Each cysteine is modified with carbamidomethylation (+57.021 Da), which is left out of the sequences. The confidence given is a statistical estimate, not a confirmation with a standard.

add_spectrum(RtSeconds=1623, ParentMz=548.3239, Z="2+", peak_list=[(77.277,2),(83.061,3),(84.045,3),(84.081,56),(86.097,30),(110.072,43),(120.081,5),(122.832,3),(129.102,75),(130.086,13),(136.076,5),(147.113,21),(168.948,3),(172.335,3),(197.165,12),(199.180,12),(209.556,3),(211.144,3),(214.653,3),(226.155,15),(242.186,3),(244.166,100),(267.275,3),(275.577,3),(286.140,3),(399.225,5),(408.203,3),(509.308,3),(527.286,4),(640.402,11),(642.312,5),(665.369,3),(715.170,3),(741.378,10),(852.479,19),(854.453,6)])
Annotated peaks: 84.081 (imm(K-NH3)) | 86.097 (imm(L/I)) | 129.102 (y1-H2O) | 130.086 (y1-NH3) | 147.113 (y1) | 226.155 (y2-H2O) | 242.186 (b2) | 244.166 (y2) | 286.140 (int(VDA)) | 399.225 (int(IVDA)) | 527.286 (y5) | 640.402 (b6) | 642.312 (y6) | 741.378 (y7) | 852.479 (b8) | 854.453 (y8)
Peptide matches:
* KLIVDAPDPK (0.99)
Mass error: -0.3 ppm
Intensity explained: 75%
Bonds covered: 7 of 9
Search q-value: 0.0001
Order not fixed by the main ion series: K1-L2, P7-D8

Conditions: Recorded for this sample: organism: Helicobacter pylori. The proteins were cleaved with trypsin.